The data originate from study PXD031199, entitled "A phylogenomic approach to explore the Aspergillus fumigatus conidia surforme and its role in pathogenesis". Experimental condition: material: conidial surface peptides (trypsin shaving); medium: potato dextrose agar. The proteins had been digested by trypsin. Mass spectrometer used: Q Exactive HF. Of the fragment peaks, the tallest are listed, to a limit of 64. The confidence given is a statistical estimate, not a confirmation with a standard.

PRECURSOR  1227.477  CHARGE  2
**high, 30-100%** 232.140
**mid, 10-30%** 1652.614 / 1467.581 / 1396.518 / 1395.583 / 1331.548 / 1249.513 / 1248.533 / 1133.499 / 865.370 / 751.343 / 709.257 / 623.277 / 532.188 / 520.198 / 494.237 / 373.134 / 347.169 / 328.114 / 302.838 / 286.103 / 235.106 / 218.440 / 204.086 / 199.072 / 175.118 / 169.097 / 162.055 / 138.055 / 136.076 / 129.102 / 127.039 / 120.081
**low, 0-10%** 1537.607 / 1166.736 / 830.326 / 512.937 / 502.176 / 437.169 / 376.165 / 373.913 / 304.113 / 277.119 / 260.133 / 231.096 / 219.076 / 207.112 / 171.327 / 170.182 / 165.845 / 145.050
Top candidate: FSSDTEADAAM[Oxidation]DAM[Oxidation]NNQEFDGR, 90%
Molecular formula: C97H144N28O43S2 | Intensity explained: 44% | Bond coverage: 9 of 21 | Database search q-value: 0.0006 | Precursor neutral mass: 2452.939 Da | Order not shown by the fragments: F1-S2, S3-D4, T5-N15
Assignments:
y1: 175.118
y2: 232.140
y3: 347.169
y4: 494.237
y5: 623.277
y6: 751.343
y7: 865.370
b2: 235.106
b4: 437.169
y10-CH4SO: 1133.499
b5-H2O: 520.198
a2: 207.112
internal SDT-H2O: 286.103
internal SDT: 304.113
imm. F: 120.081